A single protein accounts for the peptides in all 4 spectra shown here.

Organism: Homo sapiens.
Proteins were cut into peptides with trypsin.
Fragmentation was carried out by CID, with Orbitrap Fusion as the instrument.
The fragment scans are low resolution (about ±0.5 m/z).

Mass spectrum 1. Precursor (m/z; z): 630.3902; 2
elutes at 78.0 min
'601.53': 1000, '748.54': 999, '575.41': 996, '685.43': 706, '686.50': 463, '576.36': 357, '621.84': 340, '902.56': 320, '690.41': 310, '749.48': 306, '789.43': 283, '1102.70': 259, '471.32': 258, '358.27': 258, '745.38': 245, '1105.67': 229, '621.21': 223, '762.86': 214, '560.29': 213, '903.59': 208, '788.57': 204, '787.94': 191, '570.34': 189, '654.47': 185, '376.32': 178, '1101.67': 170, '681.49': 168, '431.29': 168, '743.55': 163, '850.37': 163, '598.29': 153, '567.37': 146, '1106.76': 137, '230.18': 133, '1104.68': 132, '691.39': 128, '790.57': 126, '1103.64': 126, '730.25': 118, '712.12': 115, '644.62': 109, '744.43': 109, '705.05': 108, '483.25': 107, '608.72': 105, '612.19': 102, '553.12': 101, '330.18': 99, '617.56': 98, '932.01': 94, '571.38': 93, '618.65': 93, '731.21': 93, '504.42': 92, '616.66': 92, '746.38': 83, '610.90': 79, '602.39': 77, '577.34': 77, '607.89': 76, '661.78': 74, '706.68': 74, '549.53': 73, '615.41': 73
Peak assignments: a1 (330.18), b1 (358.27), y1 (376.32), b2 (471.32), y2 (504.42), b3 (570.34), b3 iso1 (571.38), y3 (575.41), y3 iso1 (576.36), b4 (685.43), y4 (690.41), y4 iso1 (691.39), y5 (789.43), y5 iso1 (790.57), y6 (902.56), y6 iso1 (903.59)
Likeliest peptide: [TMT6plex]-QLVDAQK[TMT6plex]
P(correct): 99%

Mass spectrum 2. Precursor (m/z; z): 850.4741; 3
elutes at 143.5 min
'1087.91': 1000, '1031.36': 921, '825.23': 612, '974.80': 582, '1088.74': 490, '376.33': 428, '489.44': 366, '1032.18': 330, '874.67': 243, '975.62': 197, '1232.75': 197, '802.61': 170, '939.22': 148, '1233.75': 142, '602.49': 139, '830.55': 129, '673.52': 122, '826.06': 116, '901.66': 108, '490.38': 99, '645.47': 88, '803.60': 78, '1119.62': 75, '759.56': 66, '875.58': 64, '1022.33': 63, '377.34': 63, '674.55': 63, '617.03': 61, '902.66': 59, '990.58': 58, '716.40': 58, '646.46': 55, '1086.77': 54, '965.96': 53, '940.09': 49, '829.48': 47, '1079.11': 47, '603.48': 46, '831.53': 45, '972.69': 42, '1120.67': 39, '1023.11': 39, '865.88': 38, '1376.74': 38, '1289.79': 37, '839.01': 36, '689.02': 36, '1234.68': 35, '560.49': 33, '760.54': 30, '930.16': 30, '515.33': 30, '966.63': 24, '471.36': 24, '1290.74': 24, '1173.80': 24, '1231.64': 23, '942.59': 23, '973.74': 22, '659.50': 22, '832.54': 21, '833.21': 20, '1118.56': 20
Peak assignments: y1 (376.33), y1 iso1 (377.34), y2-H2O (471.36), y2 (489.44), y2 iso1 (490.38), b3 (515.33), y3 (602.49), y3 iso1 (603.48), b10++ (645.47), y11++ (659.50), y4 (673.52), y4 iso1 (674.55), b11++ (689.02), b5 (759.56), b5 iso1 (760.54), y5 (802.61), y5 iso1 (803.60), b14++ (825.23), b6 (830.55), b6 iso1 (831.53), b15++ (874.67), y6 (901.66), y6 iso1 (902.66), b16++ (939.22), y7 (972.69), y7 iso1 (973.74), b17++ (974.80), b7 (990.58), b18++ (1031.36), y8 (1086.77), b19++ (1087.91), b8 (1119.62), b8 iso1 (1120.67), y9 (1173.80), b9 (1232.75), b9 iso1 (1233.75), b10 (1289.79), b10 iso1 (1290.74), b11 (1376.74)
Likeliest peptide: [TMT6plex]-TALMLAC[Carbamidomethyl]EIGSSNAVEALIK[TMT6plex]
P(correct): 99%

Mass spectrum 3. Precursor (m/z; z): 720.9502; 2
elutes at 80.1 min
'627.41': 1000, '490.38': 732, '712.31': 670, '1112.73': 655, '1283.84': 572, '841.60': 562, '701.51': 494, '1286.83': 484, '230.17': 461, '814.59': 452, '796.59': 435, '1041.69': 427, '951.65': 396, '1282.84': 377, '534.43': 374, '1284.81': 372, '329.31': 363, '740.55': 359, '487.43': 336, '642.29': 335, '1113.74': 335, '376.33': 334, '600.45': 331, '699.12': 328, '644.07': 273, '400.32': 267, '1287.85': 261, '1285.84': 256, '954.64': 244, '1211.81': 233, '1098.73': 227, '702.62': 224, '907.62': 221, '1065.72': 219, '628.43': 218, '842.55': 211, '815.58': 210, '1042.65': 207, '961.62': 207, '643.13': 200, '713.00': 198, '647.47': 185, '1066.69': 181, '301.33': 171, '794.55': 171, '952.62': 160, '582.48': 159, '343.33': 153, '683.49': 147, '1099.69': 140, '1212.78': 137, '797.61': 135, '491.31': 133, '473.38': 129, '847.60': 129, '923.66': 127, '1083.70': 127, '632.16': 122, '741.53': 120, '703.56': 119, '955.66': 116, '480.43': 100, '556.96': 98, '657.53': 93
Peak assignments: a1 (301.33), b1 (329.31), y1 (376.33), b2 (400.32), y2-NH3 (473.38), b3 (487.43), y2 (490.38), y2 iso1 (491.31), y8++ (556.96), b4-H2O (582.48), b4 (600.45), y3 (627.41), y3 iso1 (628.43), b5-H2O (683.49), b5 (701.51), b5 iso1 (702.62), precursor-H2O++ (712.31), y4 (740.55), y4 iso1 (741.53), b6-H2O (796.59), b6-H2O iso1 (797.61), b6 (814.59), b6 iso1 (815.58), y5 (841.60), y5 iso1 (842.55), a7 (923.66), b7 (951.65), b7 iso1 (952.62), y6 (954.64), y6 iso1 (955.66), y7 (1041.69), y7 iso1 (1042.65), b8 (1065.72), b8 iso1 (1066.69), y8 (1112.73), y8 iso1 (1113.74)
Likeliest peptide: [TMT6plex]-VASLTLHNK[TMT6plex]
P(correct): 99%

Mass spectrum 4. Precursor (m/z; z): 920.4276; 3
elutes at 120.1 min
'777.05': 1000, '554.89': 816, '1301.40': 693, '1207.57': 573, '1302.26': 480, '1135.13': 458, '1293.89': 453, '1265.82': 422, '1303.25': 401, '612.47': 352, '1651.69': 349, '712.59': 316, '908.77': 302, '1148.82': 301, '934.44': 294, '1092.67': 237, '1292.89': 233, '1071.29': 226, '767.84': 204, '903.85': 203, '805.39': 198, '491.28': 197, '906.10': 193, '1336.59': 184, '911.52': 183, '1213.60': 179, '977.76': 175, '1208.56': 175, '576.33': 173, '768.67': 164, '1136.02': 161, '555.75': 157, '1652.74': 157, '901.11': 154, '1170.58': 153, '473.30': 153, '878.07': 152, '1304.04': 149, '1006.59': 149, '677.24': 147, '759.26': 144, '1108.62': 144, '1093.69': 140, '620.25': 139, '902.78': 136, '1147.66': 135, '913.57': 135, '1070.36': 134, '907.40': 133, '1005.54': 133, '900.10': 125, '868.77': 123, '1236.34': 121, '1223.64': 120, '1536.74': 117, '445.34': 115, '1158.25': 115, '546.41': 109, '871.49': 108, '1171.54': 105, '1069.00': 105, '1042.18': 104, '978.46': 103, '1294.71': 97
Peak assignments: b2 (445.34), y4-H2O (473.30), y4 (491.28), y7++ (554.89), b3 (576.33), y8++ (612.47), y5 (620.25), b4 or y9++ (677.24), y10++ (712.59), y11-H2O++ (767.84), y11++ (777.05), b5 (805.39), y13++ (878.07), y14++ (913.57), b6 (934.44), b7 (1005.54), y16++ (1042.18), b15++ (1070.36), y17++ (1092.67), y7 (1108.62), b16++ (1135.13), y18++ (1158.25), b17++ (1170.58), b9 (1207.57), b9 iso1 (1208.56), y8 (1223.64), b18++ (1236.34), b10 (1336.59), b12 (1536.74), b13 (1651.69), b13 iso1 (1652.74)
Likeliest peptide: [TMT6plex]-SQMTQEASDEAEDMK[TMT6plex]EAMNR
P(correct): 99%

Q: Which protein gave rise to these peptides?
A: Ankycorbin (RAI14, Q9P0K7).

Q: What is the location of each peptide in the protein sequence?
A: TALMLACEIGSSNAVEALIK (187-206), VASLTLHNK (356-364), SQMTQEASDEAEDMKEAMNR (617-636), QLVDAQK (718-724).

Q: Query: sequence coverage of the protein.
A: A total of 56 of 980 residues (6%).